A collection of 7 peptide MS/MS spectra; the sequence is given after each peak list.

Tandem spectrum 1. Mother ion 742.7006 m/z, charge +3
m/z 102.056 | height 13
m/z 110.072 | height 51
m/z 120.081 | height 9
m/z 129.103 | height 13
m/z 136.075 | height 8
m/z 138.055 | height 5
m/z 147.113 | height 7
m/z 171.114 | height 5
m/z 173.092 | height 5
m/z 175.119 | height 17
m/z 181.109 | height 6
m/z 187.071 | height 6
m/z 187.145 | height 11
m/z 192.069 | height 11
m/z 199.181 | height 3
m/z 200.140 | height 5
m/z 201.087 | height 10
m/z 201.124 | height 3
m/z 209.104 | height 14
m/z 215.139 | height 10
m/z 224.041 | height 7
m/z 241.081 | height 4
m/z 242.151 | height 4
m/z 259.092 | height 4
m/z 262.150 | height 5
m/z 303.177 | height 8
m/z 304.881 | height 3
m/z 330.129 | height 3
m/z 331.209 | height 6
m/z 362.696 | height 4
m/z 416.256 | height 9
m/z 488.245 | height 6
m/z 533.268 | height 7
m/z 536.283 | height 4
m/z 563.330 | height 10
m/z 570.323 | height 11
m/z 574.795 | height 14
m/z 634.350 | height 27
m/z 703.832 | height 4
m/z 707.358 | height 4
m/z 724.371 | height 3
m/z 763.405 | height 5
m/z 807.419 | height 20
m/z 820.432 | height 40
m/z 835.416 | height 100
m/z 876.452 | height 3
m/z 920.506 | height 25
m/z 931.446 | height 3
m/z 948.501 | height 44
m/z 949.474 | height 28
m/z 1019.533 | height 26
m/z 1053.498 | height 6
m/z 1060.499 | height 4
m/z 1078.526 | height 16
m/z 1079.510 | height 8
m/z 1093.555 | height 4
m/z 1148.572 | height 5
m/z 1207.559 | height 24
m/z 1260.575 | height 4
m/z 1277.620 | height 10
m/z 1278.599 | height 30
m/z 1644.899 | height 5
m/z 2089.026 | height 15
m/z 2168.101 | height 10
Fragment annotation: 102.056 immonium E | 110.072 immonium H | 120.081 immonium F | 173.092 int AE-CO | 175.119 y1 | 181.109 a2 | 187.071 int AD | 201.087 int AE | 209.104 b2 | 241.081 int EE-H2O | 242.151 int QI | 259.092 int EE | 303.177 y2 | 330.129 int AEE | 416.256 y3 | 563.330 y4 | 574.795 b10 2+ | 703.832 b12 2+ | 707.358 b6 | 763.405 y6 | 807.419 a7 | 820.432 y7 | 835.416 b7 | 920.506 a8 | 948.501 b8 | 949.474 y8 | 1019.533 b9 | 1060.499 y9-H2O | 1078.526 y9 | 1148.572 b10 | 1207.559 y10 | 1277.620 b11 | 1278.599 y11 | 2089.026 y18
Proposed sequence: HADRLNQIAEEEGEAFLQR [99%]

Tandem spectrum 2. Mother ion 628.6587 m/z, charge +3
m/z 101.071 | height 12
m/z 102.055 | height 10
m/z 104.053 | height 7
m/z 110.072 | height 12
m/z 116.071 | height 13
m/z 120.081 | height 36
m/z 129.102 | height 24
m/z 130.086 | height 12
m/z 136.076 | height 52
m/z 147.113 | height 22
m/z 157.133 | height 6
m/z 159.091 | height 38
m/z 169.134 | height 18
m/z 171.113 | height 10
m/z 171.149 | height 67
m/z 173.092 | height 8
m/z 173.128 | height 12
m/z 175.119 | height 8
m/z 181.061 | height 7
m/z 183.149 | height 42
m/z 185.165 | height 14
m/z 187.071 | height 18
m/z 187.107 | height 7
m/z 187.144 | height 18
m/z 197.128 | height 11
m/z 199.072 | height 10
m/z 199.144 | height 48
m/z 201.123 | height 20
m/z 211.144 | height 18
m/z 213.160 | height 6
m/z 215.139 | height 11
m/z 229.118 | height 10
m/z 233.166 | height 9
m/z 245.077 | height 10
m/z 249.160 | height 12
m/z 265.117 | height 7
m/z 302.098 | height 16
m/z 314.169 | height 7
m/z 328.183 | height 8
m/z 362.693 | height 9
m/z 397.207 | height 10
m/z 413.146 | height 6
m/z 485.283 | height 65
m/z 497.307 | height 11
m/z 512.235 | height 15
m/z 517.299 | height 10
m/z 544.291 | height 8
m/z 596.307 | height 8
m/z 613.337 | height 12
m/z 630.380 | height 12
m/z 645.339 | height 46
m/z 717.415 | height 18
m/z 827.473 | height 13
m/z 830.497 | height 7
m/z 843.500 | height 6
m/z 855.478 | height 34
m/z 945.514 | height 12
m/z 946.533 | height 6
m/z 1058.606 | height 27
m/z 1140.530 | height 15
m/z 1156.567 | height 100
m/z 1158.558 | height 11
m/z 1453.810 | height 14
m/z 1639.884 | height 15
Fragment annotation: 101.071 immonium Q | 102.055 a1 | 159.091 immonium W | 175.119 y1 | 245.077 b2 | 413.146 b3-H2O | 485.283 y4 | 613.337 y5 | 1140.530 b9-H2O | 1453.810 y12 | 1639.884 y13
Proposed sequence: EDWIERIESIQPVNR [90%]

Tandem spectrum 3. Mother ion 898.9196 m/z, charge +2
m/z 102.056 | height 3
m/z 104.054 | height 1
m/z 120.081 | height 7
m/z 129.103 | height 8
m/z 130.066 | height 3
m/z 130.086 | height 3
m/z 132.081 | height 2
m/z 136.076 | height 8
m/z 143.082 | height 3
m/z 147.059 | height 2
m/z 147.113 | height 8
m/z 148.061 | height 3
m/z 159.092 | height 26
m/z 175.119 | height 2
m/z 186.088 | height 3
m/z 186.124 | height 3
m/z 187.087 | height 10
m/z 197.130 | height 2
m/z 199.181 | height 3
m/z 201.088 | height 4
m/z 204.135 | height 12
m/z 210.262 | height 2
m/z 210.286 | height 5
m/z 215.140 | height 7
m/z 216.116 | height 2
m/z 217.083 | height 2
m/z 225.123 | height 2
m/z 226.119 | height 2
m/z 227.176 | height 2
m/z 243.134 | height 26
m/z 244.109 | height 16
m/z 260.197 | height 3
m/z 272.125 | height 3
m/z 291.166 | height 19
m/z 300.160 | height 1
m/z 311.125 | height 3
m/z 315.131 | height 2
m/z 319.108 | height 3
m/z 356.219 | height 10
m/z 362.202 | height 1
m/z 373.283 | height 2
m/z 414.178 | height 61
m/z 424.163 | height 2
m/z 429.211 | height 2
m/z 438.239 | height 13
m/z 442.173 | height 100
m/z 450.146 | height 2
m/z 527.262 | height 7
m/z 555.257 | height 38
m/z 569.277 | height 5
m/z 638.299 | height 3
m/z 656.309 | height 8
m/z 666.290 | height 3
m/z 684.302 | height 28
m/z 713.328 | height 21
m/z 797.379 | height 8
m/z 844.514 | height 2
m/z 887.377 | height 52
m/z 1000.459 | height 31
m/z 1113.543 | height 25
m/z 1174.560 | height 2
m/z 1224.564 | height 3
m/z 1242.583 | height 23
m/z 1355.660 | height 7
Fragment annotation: 102.056 immonium E | 104.054 immonium M | 120.081 immonium F | 129.103 y1-H2O | 130.086 y1-NH3 | 147.113 y1 | 159.092 immonium W | 186.124 y2-H2O | 199.181 int LI-CO | 204.135 y2 | 215.140 int LE-CO | 225.123 int LE-H2O | 227.176 int LI | 243.134 int LE | 244.109 int GW | 291.166 y3 | 319.108 int C[+71.0371]GS | 356.219 int LEL | 414.178 a4 | 424.163 b4-H2O | 429.211 int WLE | 438.239 y4 | 442.173 b4 | 450.146 int C[+71.0371]GSM | 527.262 a5 | 555.257 b5 | 569.277 y5 | 638.299 y6-H2O | 656.309 y6 | 666.290 b6-H2O | 684.302 b6 | 713.328 y7 | 797.379 b7 | 887.377 y8 | 1000.459 y9 | 1113.543 y10 | 1224.564 y11-H2O | 1242.583 y11 | 1355.660 y12
Proposed sequence: [-17.0265]-QSGWLELIC[+71.0371]GSMFSGK [90%]

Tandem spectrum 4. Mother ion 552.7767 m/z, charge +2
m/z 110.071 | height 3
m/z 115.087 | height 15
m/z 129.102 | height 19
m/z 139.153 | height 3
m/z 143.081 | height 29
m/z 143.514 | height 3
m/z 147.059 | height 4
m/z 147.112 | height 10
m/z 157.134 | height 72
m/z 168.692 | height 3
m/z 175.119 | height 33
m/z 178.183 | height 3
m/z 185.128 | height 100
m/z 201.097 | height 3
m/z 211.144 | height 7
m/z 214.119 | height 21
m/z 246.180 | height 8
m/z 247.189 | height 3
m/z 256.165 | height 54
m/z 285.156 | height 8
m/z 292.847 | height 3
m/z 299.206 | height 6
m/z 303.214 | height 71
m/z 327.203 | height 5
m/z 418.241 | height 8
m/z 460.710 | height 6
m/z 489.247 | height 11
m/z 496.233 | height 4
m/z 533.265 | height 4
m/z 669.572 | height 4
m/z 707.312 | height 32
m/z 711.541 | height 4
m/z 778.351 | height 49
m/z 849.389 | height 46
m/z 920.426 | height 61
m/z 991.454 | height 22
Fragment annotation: 115.087 int AA-CO | 143.081 int AA | 157.134 a2 | 175.119 y1 | 185.128 b2 | 214.119 int AAA | 256.165 b3 | 285.156 int AAAA | 299.206 a4 | 303.214 y2 | 327.203 b4 | 418.241 y3 | 496.233 y9 2+ | 533.265 y4 | 707.312 y5 | 778.351 y6 | 849.389 y7 | 920.426 y8 | 991.454 y9
Proposed sequence: IAAAAC[+71.0371]DDKR [90%]

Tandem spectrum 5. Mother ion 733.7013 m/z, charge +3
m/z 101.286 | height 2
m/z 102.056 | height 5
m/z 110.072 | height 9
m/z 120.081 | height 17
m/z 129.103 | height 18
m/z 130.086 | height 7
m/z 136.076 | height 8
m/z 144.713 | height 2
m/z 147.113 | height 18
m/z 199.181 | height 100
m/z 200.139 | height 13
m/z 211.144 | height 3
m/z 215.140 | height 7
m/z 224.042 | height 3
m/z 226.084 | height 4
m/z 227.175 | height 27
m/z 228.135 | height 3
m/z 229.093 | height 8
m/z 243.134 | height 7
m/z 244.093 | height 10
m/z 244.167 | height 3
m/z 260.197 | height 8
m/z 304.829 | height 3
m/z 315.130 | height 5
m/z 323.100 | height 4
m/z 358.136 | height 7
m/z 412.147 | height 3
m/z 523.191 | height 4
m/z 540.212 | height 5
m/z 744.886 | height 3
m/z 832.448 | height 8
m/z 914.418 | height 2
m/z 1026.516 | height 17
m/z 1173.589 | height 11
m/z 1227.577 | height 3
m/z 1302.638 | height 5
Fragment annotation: 102.056 immonium E | 110.072 immonium H | 120.081 immonium F | 129.103 y1-H2O | 130.086 y1-NH3 | 147.113 y1 | 199.181 a2 | 215.140 int IE-CO | 226.084 int EN-H2O | 227.175 b2 | 229.093 int NN | 243.134 int IE | 244.093 int EN | 260.197 y2 | 315.130 int NEA | 358.136 int ENN | 832.448 y7 | 1026.516 b9 | 1173.589 b10 | 1302.638 y11
Proposed sequence: LIENNEALEFGHSLEDQIK [90%]

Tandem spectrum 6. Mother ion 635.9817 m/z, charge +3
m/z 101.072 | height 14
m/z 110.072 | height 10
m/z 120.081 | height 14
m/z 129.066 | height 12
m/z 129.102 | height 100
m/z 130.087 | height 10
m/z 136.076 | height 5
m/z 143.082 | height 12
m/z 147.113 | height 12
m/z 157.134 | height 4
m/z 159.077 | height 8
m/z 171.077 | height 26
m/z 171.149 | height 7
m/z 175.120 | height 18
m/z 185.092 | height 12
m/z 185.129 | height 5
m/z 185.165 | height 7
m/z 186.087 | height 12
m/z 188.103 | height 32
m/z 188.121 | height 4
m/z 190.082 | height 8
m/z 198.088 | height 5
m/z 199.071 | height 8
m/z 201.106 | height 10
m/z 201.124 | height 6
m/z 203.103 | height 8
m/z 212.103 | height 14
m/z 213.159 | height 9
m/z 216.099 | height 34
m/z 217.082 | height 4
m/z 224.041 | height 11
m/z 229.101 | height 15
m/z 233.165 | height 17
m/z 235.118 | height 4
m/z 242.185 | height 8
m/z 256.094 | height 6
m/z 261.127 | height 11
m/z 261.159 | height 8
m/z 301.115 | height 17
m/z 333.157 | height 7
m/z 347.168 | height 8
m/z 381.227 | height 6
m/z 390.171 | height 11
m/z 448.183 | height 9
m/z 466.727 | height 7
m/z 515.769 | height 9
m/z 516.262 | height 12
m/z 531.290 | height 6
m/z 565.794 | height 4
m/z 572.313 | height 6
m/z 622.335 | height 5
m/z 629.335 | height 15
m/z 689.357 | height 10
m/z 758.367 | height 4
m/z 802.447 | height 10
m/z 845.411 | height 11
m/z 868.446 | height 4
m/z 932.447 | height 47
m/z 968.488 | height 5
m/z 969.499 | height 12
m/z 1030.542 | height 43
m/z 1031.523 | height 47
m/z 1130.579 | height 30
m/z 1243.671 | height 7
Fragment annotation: 101.072 immonium Q | 120.081 immonium F | 175.120 y1 | 188.103 a2 | 198.088 b2-H2O | 199.071 b2-NH3 | 216.099 b2 | 301.115 int DGQ | 333.157 int GQF | 347.168 y3 | 448.183 int DGQF | 466.727 y9 2+ | 516.262 y10 2+ | 565.794 y11 2+ | 572.313 y5 | 622.335 y12 2+ | 629.335 y6 | 758.367 y7 | 845.411 y8 | 932.447 y9 | 1031.523 y10 | 1130.579 y11 | 1243.671 y12
Proposed sequence: NTDGQFIVVSSEGPKGDR [99%]

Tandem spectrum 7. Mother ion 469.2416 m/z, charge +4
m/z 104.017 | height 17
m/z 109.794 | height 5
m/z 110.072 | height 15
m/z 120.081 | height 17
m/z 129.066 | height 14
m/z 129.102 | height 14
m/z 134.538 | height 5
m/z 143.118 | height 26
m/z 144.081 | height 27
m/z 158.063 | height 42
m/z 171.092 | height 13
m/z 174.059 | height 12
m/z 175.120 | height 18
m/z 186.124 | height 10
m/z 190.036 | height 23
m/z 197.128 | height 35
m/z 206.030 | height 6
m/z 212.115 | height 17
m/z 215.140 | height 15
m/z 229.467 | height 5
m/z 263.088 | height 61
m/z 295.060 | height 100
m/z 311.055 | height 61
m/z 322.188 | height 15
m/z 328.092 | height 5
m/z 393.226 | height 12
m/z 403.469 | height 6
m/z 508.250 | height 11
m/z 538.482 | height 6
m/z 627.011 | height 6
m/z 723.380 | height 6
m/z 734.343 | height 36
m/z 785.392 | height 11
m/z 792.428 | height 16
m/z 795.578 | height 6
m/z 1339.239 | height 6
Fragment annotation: 110.072 immonium H | 120.081 immonium F | 175.120 y1 | 215.140 a2 | 322.188 y2 | 393.226 y3 | 508.250 y4 | 734.343 y6
Proposed sequence: EILAGKYDHLPEDAFR [90%]

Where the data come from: Sample organism: Bacillus subtilis subsp. subtilis str. 168. Protease for the digest: trypsin. Which instrument? Q Exactive.